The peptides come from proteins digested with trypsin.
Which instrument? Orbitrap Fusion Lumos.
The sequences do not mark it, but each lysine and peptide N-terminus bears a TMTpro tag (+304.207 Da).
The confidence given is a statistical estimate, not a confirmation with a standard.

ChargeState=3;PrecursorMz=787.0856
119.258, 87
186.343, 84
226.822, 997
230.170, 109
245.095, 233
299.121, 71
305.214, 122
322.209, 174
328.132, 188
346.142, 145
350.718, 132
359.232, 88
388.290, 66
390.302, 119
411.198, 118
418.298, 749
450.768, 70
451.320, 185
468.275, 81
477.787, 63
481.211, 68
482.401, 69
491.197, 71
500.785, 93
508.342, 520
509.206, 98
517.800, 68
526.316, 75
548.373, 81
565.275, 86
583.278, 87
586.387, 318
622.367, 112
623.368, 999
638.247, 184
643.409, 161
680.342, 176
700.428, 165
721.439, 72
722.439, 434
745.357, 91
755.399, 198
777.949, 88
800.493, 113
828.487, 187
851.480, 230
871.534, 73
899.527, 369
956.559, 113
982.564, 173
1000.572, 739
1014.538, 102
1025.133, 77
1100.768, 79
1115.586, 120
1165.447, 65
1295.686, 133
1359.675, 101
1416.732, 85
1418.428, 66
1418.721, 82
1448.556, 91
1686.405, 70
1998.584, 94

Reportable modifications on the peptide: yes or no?
Yes, the peptide has oxidation on M10 and deamidation on N15.

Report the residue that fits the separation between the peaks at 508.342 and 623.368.
It works out to 115.026, which fits asparagine (N) with deamidation (residue mass 115.027).

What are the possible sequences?
#1 LPAGGQATPM[+15.9949]TYEVN[+0.9840]GK, high, 90%
#2 LPAGGQATP[+15.9949]MTYEVN[+0.9840]GK, very low, 10%
Positional isomers that this scan does not fully resolve.

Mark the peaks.
245.10 int PM[+15.9949] | 305.21 intact tag | 328.13 int TPM[+15.9949]-H2O | 346.14 int TPM[+15.9949] | 390.30 a1 | 411.20 int PAGGQ | 418.30 b1 | 451.32 y1 | 508.34 y2 | 509.21 int PM[+15.9949]TY | 586.39 b3 | 623.37 y3 | 638.25 int PM[+15.9949]TYE | 643.41 b4 | 680.34 y9(2+) | 700.43 b5 | 722.44 y4 | 800.49 a6 | 828.49 b6 | 851.48 y5 | 871.53 a7 | 899.53 b7 | 982.56 b8-H2O | 1000.57 b8 | 1014.54 y6 | 1115.59 y7 | 1295.69 y9-CH4SO | 1359.68 y9

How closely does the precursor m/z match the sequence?
theoretical_mz=787.0868; error=-1.6 ppm.

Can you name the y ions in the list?
y1, y2, y3, y4, y5, y6, y7 and y9.

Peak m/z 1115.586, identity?
The ion y7 accounts for m/z 1115.586: the last 7 residues (TYEVNGK), charge 1+.